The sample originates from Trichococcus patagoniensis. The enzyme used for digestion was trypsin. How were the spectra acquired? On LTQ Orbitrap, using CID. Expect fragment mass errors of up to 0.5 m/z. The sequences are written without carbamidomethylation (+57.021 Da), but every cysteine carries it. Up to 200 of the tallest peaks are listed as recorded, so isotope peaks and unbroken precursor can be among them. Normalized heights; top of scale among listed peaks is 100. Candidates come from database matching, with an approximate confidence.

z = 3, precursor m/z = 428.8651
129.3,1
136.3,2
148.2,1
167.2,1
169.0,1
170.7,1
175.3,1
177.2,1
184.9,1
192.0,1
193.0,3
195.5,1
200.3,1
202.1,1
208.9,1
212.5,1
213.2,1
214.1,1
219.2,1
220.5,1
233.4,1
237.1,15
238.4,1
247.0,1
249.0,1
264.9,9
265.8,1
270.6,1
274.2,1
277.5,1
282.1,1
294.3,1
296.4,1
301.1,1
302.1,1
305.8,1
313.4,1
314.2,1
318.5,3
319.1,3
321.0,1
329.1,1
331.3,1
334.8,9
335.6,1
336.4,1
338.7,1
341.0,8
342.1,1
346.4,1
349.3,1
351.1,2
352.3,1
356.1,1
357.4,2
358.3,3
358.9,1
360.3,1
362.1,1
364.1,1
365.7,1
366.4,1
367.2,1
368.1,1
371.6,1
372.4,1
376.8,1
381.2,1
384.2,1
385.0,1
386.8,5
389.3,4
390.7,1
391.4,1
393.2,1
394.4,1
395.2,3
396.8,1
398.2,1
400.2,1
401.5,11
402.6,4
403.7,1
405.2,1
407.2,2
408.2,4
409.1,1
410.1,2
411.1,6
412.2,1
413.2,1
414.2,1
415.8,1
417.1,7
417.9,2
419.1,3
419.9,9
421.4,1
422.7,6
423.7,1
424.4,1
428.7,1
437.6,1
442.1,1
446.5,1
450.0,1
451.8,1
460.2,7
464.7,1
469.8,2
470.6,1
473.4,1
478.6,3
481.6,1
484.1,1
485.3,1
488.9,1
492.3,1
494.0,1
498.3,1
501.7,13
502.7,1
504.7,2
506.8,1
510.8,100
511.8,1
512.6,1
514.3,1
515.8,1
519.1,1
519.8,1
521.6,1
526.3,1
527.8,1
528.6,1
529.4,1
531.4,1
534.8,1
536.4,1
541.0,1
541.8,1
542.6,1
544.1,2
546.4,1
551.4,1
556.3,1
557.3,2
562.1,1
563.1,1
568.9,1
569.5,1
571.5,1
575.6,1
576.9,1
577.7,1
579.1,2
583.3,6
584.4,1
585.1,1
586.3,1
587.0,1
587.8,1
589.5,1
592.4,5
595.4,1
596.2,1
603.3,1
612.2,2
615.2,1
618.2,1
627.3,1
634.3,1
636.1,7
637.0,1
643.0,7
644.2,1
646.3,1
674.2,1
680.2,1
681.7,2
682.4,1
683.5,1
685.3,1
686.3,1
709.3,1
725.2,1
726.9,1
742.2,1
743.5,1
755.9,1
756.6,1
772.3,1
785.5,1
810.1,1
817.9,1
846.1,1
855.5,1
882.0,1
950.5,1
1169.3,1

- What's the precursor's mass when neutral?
  Neutral mass: 1283.573 Da; formula: (m/z − 1.00728) × 3.

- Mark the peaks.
  a2 237.1
b2 264.9
y9³⁺ or b6-H2O²⁺ 341.0
y6²⁺ 358.3
y7²⁺ 386.8
y8²⁺ 460.2
y9-H2O²⁺ 501.7
y9²⁺ 510.8
y10-H2O²⁺ 583.3
y10²⁺ 592.4

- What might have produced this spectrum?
  1. TYTM[Oxidation]GQHGFAR	very high